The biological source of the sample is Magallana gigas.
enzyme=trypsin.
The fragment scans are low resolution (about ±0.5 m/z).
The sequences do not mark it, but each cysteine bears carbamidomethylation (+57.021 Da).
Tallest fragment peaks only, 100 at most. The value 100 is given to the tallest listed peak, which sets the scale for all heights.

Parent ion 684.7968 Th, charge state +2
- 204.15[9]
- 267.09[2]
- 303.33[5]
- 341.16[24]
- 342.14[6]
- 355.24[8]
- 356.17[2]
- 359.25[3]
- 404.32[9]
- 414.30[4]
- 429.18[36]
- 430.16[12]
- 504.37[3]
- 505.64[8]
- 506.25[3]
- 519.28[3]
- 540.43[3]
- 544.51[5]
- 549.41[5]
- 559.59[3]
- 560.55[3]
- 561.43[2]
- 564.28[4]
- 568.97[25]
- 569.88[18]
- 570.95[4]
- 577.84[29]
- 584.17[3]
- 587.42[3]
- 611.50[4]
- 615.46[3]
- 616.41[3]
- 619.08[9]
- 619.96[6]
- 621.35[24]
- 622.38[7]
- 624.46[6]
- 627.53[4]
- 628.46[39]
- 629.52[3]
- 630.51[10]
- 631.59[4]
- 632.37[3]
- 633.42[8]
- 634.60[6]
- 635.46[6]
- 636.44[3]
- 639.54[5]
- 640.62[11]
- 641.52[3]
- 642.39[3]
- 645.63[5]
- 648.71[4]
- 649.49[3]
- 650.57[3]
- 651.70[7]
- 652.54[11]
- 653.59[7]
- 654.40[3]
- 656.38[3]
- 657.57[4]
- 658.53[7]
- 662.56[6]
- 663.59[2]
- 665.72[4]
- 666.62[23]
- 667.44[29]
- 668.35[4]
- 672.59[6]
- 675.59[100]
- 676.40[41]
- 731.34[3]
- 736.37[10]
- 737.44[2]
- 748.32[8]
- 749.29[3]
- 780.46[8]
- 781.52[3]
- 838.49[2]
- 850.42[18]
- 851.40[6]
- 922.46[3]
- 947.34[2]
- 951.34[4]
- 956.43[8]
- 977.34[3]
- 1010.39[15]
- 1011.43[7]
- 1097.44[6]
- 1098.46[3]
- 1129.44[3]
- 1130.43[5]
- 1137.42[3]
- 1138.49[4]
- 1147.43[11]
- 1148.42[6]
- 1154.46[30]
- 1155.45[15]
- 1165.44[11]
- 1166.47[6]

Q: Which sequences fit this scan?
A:
  LTGSCNDGCTVGK: confident, 99%

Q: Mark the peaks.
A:
| m/z | ion |
|---|---|
| 204.15 | y2 |
| 303.33 | y3 |
| 404.32 | y4 |
| 564.28 | y5 |
| 621.35 | y6 |
| 736.37 | y7 |
| 850.42 | y8 |
| 1010.39 | y9 |
| 505.64 | y9^2 |
| 1097.44 | y10 |
| 1154.46 | y11 |
| 577.84 | y11^2 |
| 628.46 | y12^2 |
| 359.25 | b4 |
| 519.28 | b5 |
| 633.42 | b6 |
| 748.32 | b7 |
| 1165.44 | b11 |
| 568.97 | y11-H2O^2 |
| 341.16 | b4-H2O |
| 731.34 | b7-NH3 |
| 947.34 | b9-H2O |
| 1147.43 | b11-H2O |
| 675.59 | parent-H2O^2 |
| 622.38 | y6+i |
| 737.44 | y7+i |
| 749.29 | b7+i |
| 851.40 | y8+i |
| 1011.43 | y9+i |
| 1098.46 | y10+i |
| 1155.45 | y11+i |
| 1166.47 | b11+i |

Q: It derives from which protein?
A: F5/8 type C domain-containing protein (A0A8W8P0B5), residues 461 to 473 (not unique: other genes encoding it, 4).

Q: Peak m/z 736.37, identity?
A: What appears at m/z 736.37 is y7, namely the last 7 residues (DGCTVGK), charge 1+.

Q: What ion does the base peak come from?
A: m/z 675.59 is parent-H2O^2: the whole peptide after loss of water.